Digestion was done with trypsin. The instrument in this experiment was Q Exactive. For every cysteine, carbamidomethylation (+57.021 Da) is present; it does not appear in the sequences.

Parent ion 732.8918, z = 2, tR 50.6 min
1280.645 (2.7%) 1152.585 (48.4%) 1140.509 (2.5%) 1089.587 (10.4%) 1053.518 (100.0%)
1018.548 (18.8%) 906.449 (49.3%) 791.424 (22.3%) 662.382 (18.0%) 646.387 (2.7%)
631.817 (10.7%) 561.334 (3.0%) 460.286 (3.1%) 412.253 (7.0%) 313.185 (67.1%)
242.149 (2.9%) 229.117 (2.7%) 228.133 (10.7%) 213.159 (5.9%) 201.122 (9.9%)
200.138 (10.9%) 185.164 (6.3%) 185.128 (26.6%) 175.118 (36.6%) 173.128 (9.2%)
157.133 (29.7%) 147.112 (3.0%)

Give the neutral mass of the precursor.
It is 1463.769 Da, since (m/z − 1.00728) × 2 gives that value.

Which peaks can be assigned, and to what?
y1+ +R at 175.118, y4+ +SVV at 460.286, y5+ +T at 561.334, y6+ +T at 662.382, y7+ +E at 791.424, y8+ +D at 906.449, y9+ +F at 1053.518, y10+ +V at 1152.585, y11+ +Q at 1280.645, b2+ +AL at 185.128, b3+ +Q at 313.185, b4+ +V at 412.253, y11-H2O++ at 631.817, a2+ at 157.133, internal-QV-CO at 200.138, internal-QV at 228.133, internal-LQ at 242.149

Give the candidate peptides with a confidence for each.
ALQVFDETTSVVR, high

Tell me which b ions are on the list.
b2, b3 and b4.

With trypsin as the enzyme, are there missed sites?
Missed sites: 0.

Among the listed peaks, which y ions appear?
y1, y4, y5, y6, y7, y8, y9, y10 and y11.